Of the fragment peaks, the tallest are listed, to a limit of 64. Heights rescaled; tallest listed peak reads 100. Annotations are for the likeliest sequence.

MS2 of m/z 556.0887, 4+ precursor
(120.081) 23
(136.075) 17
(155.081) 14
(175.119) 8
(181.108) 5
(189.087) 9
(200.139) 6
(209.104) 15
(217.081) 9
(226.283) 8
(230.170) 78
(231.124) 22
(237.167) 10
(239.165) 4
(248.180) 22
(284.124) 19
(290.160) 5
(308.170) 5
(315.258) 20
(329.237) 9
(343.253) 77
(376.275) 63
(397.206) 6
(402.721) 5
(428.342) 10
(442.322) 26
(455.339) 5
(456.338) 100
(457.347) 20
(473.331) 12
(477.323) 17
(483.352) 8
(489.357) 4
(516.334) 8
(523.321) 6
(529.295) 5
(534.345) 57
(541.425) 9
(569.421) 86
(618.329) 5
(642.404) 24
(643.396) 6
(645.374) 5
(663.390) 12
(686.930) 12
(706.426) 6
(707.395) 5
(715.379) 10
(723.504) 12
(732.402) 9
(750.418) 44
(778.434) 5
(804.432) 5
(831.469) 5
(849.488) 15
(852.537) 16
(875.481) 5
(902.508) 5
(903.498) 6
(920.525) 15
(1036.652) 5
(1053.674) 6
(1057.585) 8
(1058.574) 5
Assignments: 376.275 [y1] | 477.323 [y2] | 239.165 [y2++] | 534.345 [y3] | 663.390 [y4] | 750.418 [y5] | 849.488 [y6] | 920.525 [y7] | 1057.585 [y8] | 529.295 [y8++] | 686.930 [b11++] | 516.334 [y3-H2O] | 645.374 [y4-H2O] | 732.402 [y5-H2O] | 831.469 [y6-H2O] | 902.508 [y7-H2O] | 903.498 [y7-NH3] | 642.404 [b10-H2O++] | 284.124 [internal PGE] | 308.170 [internal HAV] | 397.206 [internal LPGE] | 230.170 [intact tag]
Ranked matches:
  LLLPGELAK[TMT6plex]HAVSEGTK[TMT6plex] (near certain)
Molecular formula: C95[13C]8H175N23[15N]2O28 | Theoretical neutral mass: 2220.3247 Da | Precursor error: +0.4 ppm | Cleavages seen: 8 of 16 | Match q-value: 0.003 | Order not shown by the fragments: L1-K9

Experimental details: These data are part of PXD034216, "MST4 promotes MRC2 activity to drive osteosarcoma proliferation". Sampled organism(s): Homo sapiens. Recorded for this sample: strain: SaOS-2; material: osteosarcoma cells; tmt mix: MST4 overexpression and empty vector control, three replicates each. The digest was prepared with trypsin. Fragmentation by HCD; spectra measured on Orbitrap Fusion.